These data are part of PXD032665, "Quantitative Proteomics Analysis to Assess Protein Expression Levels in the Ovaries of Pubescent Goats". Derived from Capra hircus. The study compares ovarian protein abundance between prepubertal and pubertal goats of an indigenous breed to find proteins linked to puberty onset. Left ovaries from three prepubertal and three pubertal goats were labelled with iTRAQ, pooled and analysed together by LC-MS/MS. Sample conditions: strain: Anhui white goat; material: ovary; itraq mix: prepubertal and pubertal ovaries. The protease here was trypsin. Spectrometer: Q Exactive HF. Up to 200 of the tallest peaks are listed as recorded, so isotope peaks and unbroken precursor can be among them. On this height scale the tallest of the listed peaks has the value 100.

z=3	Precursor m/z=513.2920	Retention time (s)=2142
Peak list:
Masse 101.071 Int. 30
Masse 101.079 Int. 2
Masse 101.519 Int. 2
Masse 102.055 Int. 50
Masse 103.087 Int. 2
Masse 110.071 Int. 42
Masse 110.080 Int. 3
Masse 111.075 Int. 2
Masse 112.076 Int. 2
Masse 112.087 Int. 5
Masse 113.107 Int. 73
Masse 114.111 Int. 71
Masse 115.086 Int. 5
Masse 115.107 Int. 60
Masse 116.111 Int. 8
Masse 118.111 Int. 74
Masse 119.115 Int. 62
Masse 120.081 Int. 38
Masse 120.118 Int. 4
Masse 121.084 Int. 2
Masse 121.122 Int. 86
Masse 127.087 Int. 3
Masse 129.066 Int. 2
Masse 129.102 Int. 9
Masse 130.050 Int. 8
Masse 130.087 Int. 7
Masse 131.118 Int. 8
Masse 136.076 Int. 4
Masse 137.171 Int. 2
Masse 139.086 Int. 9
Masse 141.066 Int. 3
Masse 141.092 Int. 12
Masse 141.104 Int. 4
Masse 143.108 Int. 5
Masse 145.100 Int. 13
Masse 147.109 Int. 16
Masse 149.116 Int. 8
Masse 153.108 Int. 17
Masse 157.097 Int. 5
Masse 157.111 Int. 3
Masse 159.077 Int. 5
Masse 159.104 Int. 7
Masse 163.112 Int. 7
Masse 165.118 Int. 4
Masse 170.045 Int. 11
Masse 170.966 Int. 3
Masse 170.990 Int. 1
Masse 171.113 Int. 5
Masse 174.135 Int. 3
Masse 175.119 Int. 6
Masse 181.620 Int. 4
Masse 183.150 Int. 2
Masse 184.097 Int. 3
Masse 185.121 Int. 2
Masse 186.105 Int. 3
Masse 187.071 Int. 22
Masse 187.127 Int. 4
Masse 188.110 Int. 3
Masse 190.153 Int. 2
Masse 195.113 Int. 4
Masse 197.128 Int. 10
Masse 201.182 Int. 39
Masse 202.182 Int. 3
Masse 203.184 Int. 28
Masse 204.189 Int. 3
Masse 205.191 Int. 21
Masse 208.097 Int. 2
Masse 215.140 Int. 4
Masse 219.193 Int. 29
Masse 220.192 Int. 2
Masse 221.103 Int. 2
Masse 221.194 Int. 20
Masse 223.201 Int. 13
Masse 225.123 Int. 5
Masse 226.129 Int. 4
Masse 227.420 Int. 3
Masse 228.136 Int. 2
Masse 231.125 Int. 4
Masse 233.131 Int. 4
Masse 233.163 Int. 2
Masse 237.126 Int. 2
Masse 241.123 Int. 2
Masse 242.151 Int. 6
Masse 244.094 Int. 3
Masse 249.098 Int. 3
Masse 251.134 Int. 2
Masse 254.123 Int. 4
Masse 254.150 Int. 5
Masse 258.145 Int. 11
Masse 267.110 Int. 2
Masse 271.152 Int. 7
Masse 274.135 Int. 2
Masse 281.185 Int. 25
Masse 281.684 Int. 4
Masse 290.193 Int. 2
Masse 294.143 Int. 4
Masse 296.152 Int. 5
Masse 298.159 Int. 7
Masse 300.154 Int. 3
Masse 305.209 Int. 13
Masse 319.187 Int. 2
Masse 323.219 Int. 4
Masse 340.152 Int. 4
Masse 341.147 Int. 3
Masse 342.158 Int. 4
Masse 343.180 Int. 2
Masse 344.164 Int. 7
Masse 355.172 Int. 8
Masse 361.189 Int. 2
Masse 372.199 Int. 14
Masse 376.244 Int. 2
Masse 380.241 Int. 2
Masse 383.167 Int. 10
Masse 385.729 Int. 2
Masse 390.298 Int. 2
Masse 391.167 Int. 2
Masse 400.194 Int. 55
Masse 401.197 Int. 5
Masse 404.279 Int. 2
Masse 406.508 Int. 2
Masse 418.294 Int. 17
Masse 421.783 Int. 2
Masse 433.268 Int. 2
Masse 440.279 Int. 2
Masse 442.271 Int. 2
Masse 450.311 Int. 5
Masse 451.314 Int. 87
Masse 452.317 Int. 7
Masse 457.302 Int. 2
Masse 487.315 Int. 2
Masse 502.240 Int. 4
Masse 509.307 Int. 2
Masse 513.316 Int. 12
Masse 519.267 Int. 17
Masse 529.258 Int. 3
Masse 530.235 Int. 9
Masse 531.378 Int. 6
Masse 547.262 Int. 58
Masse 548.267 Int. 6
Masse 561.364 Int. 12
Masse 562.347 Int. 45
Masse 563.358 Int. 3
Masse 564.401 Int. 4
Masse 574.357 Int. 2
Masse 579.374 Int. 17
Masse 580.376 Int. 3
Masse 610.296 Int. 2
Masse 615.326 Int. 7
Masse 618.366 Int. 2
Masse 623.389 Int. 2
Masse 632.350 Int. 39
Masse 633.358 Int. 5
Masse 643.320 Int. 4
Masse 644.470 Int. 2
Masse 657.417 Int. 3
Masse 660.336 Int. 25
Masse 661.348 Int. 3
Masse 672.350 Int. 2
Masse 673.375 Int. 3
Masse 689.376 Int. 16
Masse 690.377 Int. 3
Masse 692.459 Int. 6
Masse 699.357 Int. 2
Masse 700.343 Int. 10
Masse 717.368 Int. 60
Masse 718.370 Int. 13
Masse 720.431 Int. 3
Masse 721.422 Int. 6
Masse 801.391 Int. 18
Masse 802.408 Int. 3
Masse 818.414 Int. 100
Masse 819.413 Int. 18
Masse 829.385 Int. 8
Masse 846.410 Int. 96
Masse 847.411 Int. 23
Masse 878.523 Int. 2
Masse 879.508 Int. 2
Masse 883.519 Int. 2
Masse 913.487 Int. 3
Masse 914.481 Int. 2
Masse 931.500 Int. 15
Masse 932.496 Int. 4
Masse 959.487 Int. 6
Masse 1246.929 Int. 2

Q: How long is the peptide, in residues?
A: The peptide is 10 residues long.

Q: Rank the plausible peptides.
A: {"RNEFLGELQK[+304.2054]": "99%"}

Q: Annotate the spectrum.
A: 451.314: y1, 579.374: y2, 290.193: y2++, 692.459: y3, 878.523: y5, 271.152: b2, 400.194: b3, 547.262: b4, 274.135: b4++, 660.336: b5, 717.368: b6, 846.410: b7, 959.487: b8, 561.364: y2-H2O, 562.347: y2-NH3, 254.123: b2-NH3, 383.167: b3-NH3, 529.258: b4-H2O, 530.235: b4-NH3, 643.320: b5-NH3, 699.357: b6-H2O, 700.343: b6-NH3, 829.385: b7-NH3, 372.199: a3, 519.267: a4, 632.350: a5, 689.376: a6, 818.414: a7, 931.500: a8, 300.154: internal LGE, 101.071: Imm-Q, 102.055: Imm-E, 112.087: Imm-R-NH3, 113.107: reporter, 114.111: reporter, 115.107: reporter, 116.111: reporter, 118.111: reporter, 119.115: reporter, 120.118: reporter, 121.122: reporter, 401.197: b3 M+1, 452.317: y1 M+1, 548.267: b4 M+1, 580.376: y2 M+1, 633.358: a5 M+1, 690.377: a6 M+1, 718.370: b6 M+1, 819.413: a7 M+1, 847.411: b7 M+1, 932.496: a8 M+1

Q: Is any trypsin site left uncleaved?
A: 1 (after R1).

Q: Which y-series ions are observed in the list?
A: y1, y2, y3 and y5.

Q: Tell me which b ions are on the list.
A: b2, b3, b4, b5, b6, b7 and b8.